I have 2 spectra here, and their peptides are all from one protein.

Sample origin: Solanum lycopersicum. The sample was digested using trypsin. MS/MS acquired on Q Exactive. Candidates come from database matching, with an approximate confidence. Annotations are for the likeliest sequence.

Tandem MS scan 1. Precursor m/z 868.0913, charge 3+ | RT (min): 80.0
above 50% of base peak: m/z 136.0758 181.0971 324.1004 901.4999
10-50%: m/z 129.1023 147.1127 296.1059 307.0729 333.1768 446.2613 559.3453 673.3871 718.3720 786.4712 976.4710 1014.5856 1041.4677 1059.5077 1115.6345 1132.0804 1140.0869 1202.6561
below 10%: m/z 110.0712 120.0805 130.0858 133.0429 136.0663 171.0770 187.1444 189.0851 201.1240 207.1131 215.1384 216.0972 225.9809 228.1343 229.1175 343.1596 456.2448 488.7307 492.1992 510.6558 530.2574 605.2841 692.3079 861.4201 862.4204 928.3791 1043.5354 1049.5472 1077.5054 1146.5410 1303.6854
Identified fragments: imm(H) = 110.0712, y1-H2O = 129.1023, y1-NH3 = 130.0858, imm(C(cam)) = 133.0429, imm(Y) = 136.0758, y1 = 147.1127, internal TS-H2O = 171.0770, internal TI-CO = 187.1444, internal TS = 189.0851, internal ID-CO = 201.1240, internal TI = 215.1384, internal NT = 216.0972, internal LN = 228.1343, internal ID = 229.1175, a2 = 296.1059, b2 = 324.1004, y3 = 333.1768, internal DLN = 343.1596, y4 = 446.2613, internal IDLN = 456.2448, internal C[Carbamidomethyl]PPH = 492.1992, y5 = 559.3453, internal PPHC[Carbamidomethyl]I = 605.2841, y6 = 673.3871, internal PPHC[Carbamidomethyl]IL = 718.3720, y7 = 786.4712, parent-NH3³⁺ = 862.4204, y8 = 901.4999, b7 = 928.3791, y9 = 1014.5856, b8 = 1041.4677, y10 = 1115.6345, y21²⁺ = 1140.0869, y11 = 1202.6561
Best candidate: YC[Carbamidomethyl]PPHC[Carbamidomethyl]ILGSNTSTIDLNLIGEK, probability 99%

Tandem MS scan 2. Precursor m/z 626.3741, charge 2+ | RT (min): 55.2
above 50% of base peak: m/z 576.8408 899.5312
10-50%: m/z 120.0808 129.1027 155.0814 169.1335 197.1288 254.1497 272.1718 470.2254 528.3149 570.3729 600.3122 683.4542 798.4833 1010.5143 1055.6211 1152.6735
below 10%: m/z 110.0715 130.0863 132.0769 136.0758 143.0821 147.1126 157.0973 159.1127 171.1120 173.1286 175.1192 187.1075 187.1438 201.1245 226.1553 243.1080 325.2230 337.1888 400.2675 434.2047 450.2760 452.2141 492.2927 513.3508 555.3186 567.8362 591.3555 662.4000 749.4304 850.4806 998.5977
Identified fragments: internal GV-CO = 129.1027, internal PG = 155.0814, internal GV = 157.0973, a2 = 169.1335, internal LG = 171.1120, internal VT-CO = 173.1286, y1 = 175.1192, b2 = 197.1288, internal VT = 201.1245, a3 = 226.1553, b3 = 254.1497, y2 = 272.1718, y3 = 400.2675, internal PGVTD = 470.2254, y4 = 513.3508, y10²⁺ = 528.3149, y11-H2O²⁺ = 567.8362, y5 = 570.3729, y11²⁺ = 576.8408, y6 = 683.4542, y7 = 798.4833, y8 = 899.5312, y9 = 998.5977, y10 = 1055.6211, y11 = 1152.6735
Best candidate: VPGVTDLGLKPR, probability 99%

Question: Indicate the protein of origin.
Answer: Uncharacterized protein (A0A3Q7JDN9).

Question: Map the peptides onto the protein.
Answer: VPGVTDLGLKPR (327-338), YCPPHCILGSNTSTIDLNLIGEK (444-466).

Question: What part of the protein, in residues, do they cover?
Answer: Of the 753 residues in the protein, the peptides cover 35, or 5%.